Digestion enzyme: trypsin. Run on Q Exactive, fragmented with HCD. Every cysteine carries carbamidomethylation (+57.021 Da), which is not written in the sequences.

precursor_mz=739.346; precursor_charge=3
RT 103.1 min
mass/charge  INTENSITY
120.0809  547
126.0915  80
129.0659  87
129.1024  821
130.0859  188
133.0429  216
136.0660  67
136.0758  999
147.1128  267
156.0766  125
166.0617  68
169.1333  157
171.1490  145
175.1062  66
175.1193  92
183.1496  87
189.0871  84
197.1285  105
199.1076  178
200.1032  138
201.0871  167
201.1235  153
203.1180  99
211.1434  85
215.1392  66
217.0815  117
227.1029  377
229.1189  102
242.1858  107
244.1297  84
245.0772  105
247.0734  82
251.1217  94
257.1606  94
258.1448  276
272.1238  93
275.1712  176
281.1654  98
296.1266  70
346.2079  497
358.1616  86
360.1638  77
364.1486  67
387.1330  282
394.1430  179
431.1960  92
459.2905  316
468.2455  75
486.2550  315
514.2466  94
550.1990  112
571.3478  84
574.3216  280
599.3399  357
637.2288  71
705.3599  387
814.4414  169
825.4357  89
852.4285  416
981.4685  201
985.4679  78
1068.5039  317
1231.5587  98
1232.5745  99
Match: LKEDLPECYSEFMDIAQK [0.99]
PTMs: only the fixed ones
Elemental formula: C97H150N22O33S2
Calculated mass: 2215.0177 Da
Share of listed intensity explained: 81%
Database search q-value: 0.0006
Observed mass: 2215.016 Da
Order not fixed by the main ion series: L1-K2, E3-D4, P6-E7
Ion assignments: F immonium 120.0809; y1-H2O 129.1024; y1-NH3 130.0859; C(cam) immonium 133.0429; Y immonium 136.0758; y1 147.1128; internal LP-CO 183.1496; internal SE-CO 189.0871; internal PE-CO 199.1076; internal AQ 200.1032; internal DL-CO 201.1235; internal LP 211.1434; internal SE 217.0815; internal PE 227.1029; internal DL 229.1189; b2 242.1858; internal ED 245.0772; internal MD 247.0734; y2-H2O 257.1606; y2-NH3 258.1448; y2 275.1712; y3 346.2079; internal EDL 358.1616; internal SEF 364.1486; internal PEC 387.1330; internal FMD 394.1430; internal MDIA 431.1960; y4 459.2905; b4-H2O 468.2455; b4 486.2550; internal PECY 550.1990; a5 571.3478; y5 574.3216; b5 599.3399; internal PECYS 637.2288; y6 705.3599; b7 825.4357; y7 852.4285; y8 981.4685; b8 985.4679; y9 1068.5039; y10 1231.5587